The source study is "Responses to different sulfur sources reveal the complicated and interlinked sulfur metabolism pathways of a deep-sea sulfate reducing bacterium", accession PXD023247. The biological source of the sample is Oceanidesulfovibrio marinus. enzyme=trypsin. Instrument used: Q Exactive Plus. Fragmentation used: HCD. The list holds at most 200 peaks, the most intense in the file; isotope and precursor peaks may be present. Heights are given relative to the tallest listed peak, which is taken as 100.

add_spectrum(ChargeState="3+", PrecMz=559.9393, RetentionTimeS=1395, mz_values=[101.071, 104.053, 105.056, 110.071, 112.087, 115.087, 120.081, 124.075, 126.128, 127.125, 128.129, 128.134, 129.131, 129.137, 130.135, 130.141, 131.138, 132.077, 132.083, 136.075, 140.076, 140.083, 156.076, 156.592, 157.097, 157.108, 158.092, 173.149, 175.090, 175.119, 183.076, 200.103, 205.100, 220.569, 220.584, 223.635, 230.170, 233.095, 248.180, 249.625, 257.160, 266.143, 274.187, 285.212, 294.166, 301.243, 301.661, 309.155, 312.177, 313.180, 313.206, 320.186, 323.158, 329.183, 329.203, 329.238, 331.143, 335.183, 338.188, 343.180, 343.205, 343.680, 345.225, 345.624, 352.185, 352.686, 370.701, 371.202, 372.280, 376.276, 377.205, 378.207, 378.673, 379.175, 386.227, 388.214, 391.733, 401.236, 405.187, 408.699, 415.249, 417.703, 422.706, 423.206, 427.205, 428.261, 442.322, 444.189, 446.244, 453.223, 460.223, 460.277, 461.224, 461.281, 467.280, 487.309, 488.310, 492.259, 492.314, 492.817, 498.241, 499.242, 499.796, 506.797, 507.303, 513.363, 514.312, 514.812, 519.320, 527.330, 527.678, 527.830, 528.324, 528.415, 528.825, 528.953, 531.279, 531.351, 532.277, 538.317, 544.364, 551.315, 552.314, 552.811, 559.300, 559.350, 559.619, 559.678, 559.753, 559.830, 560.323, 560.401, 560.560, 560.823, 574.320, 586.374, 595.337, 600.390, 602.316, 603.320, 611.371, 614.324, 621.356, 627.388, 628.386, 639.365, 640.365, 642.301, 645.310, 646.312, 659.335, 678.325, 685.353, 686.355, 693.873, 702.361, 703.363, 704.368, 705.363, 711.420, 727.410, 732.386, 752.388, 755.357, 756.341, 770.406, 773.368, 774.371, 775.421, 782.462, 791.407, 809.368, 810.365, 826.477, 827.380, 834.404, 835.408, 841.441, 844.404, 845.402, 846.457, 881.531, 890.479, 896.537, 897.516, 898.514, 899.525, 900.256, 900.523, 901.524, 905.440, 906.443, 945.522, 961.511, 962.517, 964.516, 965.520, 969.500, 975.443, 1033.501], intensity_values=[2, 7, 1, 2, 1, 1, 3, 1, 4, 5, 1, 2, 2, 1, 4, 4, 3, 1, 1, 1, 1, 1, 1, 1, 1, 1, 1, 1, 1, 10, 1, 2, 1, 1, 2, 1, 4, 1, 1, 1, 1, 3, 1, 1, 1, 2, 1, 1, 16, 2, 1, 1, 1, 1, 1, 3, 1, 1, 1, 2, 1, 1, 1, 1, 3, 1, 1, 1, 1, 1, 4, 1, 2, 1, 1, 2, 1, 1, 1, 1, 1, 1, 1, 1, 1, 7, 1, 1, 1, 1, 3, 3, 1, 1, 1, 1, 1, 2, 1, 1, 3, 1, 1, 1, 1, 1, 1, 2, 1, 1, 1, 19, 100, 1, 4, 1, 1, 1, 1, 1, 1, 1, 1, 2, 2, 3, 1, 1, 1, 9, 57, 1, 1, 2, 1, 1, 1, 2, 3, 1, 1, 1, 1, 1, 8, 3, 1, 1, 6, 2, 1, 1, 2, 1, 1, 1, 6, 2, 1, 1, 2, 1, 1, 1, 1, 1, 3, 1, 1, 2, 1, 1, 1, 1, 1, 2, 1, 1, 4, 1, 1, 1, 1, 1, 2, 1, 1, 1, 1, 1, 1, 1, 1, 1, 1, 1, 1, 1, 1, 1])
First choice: [TMT6plex]-M[Oxidation]PGATMAQFADHR (99%)
Intensity explained: 31%
Residues whose order the peaks leave open: P2-G3
Labelled peaks: 312.177 is y2, 175.119 is y1, 104.053 is imm. M, 703.363 is b5, 645.310 is y5, 127.125 is reporter, 230.170 is cleaved tag, 126.128 is reporter, 130.135 is reporter, 377.205 is b1, 130.141 is reporter, 844.404 is y7, 773.368 is y6, 602.316 is b4, 131.138 is reporter, 120.081 is imm. F, 639.365 is b5-CH4SO, 498.241 is y4, 685.353 is b5-H2O, 129.131 is reporter, 313.180 is y2 13C, 110.071 is imm. H, 834.404 is b6, 378.673 is y6-NH3 2+, 101.071 is imm. Q, 128.134 is reporter, 646.312 is y5 13C, 704.368 is b5 13C, 531.279 is b3, 158.092 is y1-NH3, 845.402 is y7 13C, 427.205 is y3, 905.440 is b7, 770.406 is b6-CH4SO, 756.341 is y6-NH3, 294.166 is y2-H2O, 323.158 is y5 2+, 841.441 is b7-CH4SO, 975.443 is y8, 422.706 is y7 2+, 538.317 is b4-CH4SO, 774.371 is y6 13C, 603.320 is b4 13C, 640.365 is b5-CH4SO 13C, 755.357 is y6-H2O, 574.320 is a4, 835.408 is b6 13C, 249.625 is y4 2+, 499.242 is y4 13C, 686.355 is b5-H2O 13C, 467.280 is b3-CH4SO, 423.206 is y7 2+ 13C, 379.175 is y6-NH3 2+ 13C, 969.500 is b8-CH4SO, 827.380 is y7-NH3, 157.108 is y1-H2O, 112.087 is imm. R-NH3, 378.207 is b1 13C, 156.592 is y2 2+, 1033.501 is b8, 205.100 is y3-H2O 2+, 331.143 is int MAQ, 129.137 is reporter, 906.443 is b7 13C, 642.301 is y12-H2O 2+, 532.277 is b3 13C, 128.129 is reporter, 105.056 is imm. M 13C
Probable second peptide in the scan: [TMT6plex]-VLADM[Oxidation]AVR/2 at m/z 560.32, with 274.187 is y2, 345.225 is y3, 442.322 is b2, 492.259 is y4, 628.386 is b4, 678.325 is y6, 775.421 is b5, 791.407 is y7, 846.457 is b6, 945.522 is b7